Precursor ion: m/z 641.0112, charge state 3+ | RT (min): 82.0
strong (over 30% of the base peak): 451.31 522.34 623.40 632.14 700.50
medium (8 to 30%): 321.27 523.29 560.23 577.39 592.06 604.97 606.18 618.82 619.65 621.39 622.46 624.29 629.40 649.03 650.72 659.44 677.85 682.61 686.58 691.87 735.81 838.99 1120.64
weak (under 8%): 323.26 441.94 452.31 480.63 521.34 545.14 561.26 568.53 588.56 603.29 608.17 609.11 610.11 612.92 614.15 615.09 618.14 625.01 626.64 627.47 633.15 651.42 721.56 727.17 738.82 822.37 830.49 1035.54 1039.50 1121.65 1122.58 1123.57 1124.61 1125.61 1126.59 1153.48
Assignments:
* 451.31 = y1 +K[TMTpro]
* 522.34 = y2 +A
* 621.39 = y3 +V
* 1125.61 = y7
* 632.14 = y8 2+ +H
* 682.61 = y9 2+ +T
* 738.82 = y10 2+ +L
* 838.99 = y12 2+ +SL
* 592.06 = y13 3+ +P
* 659.44 = b6
* 1039.50 = b9 +HNE
* 1153.48 = b10 +N
* 577.39 = b10 2+
* 650.72 = b11 2+ +M[Oxidation]
* 700.50 = b12 2+ +V
* 735.81 = b13 2+ +A
* 452.31 = y1 M+1
* 523.29 = y2 M+1
* 622.46 = y3 M+1
* 1126.59 = y7 M+1
Top hit: FPSLLTHNENM[Oxidation]VAK[TMTpro]
Match confidence: 99%
PTMs: oxidation on M11 and a TMTpro tag on K14
Elemental formula: C79[13C]7H138N20[15N]2O25S
Intensity explained: 50%
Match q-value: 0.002
Taxon: Homo sapiens
Order not shown by the fragments: S3-L4, N8-E9

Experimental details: The sample analysed here came from Homo sapiens. Conditions of this sample: strain: HEK293; material: streptavidin pulldown of cell lysate; extract: biotinylated proteins (BASU proximity labelling, streptavidin enrichment); mixed conditions: ZIKV sfRNA-BoxB or control RNA motif, Zika virus or mock infection. Protease used: trypsin. Setup: Q Exactive HF, CID. Fragment tolerance: 0.5 m/z.